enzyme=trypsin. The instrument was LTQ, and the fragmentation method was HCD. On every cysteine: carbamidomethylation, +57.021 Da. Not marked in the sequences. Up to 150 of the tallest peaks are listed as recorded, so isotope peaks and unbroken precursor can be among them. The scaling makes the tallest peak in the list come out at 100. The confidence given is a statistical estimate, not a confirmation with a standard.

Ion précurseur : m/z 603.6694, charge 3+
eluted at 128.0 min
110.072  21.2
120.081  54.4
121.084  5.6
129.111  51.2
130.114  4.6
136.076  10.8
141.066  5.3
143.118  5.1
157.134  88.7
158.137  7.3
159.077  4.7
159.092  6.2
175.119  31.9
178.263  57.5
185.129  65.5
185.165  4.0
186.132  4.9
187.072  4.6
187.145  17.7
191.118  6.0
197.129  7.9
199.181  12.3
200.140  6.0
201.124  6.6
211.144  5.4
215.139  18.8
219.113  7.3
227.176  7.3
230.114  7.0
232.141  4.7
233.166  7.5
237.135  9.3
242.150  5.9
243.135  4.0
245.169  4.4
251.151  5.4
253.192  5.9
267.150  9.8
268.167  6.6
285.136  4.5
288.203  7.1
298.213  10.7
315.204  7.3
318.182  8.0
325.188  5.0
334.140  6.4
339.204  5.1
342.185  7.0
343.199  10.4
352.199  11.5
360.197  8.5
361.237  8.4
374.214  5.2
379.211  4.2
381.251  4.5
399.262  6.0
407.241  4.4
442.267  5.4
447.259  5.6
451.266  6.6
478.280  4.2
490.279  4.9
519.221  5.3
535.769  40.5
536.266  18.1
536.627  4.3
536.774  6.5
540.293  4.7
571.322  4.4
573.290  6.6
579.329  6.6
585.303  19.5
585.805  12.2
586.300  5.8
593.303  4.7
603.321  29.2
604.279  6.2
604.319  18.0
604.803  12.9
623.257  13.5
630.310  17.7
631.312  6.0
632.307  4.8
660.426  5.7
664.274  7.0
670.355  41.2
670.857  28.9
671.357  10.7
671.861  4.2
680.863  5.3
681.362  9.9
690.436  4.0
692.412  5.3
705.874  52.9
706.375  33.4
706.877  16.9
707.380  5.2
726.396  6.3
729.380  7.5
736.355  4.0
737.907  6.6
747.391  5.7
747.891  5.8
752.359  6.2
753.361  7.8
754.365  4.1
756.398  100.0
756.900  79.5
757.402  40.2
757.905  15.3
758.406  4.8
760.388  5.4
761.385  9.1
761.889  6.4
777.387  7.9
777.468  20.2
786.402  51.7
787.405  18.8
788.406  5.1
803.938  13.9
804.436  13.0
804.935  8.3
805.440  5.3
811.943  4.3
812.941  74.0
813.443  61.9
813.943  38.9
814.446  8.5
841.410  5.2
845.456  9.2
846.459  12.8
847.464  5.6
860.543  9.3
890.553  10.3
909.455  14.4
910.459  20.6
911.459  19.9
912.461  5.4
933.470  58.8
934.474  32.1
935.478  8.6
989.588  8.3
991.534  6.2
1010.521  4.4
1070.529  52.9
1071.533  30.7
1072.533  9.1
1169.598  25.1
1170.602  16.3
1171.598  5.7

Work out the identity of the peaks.
110.072,H immonium
120.081,F immonium
121.084,F immonium isotope
157.134,a2
158.137,a2 isotope
175.119,y1
185.129,b2
186.132,b2 isotope
187.145,LT-CO internal
197.129,LT-H2O internal
199.181,LL-CO internal
215.139,LT internal
227.176,LL internal
230.114,TAG internal
237.135,VH internal
242.150,AGI internal
285.136,HF internal
298.213,b3
343.199,LTAG internal
381.251,b4-H2O
399.262,b4
407.241,GIVH internal
535.769,y9 2+
536.266,y9 2+ isotope
573.290,y4
585.303,y10 2+
585.805,y10 2+ isotope
630.310,y5
631.312,y5 isotope
670.355,y12 2+
670.857,y12 2+ isotope
671.357,y12 2+ 2nd isotope
671.861,y12 2+ 3rd isotope
705.874,y13 2+
706.375,y13 2+ isotope
706.877,y13 2+ 2nd isotope
707.380,y13 2+ 3rd isotope
729.380,y6
747.391,y14-H2O 2+
747.891,y14-NH3 2+
756.398,y14 2+
756.900,y14 2+ isotope
757.402,y14 2+ 2nd isotope
757.905,y14 2+ 3rd isotope
786.402,y7
787.405,y7 isotope
788.406,y7 2nd isotope
803.938,y15-H2O 2+
804.436,y15-H2O 2+ isotope
804.935,y15-H2O 2+ 2nd isotope
805.440,y15-H2O 2+ 3rd isotope
812.941,y15 2+
813.443,y15 2+ isotope
813.943,y15 2+ 2nd isotope
814.446,y15 2+ 3rd isotope
933.470,y8
934.474,y8 isotope
935.478,y8 2nd isotope
1070.529,y9
1071.533,y9 isotope
1072.533,y9 2nd isotope
1169.598,y10
1170.602,y10 isotope
1171.598,y10 2nd isotope

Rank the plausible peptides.
#1 ALLTAGIVHFGVGNFHR | almost certain, 99%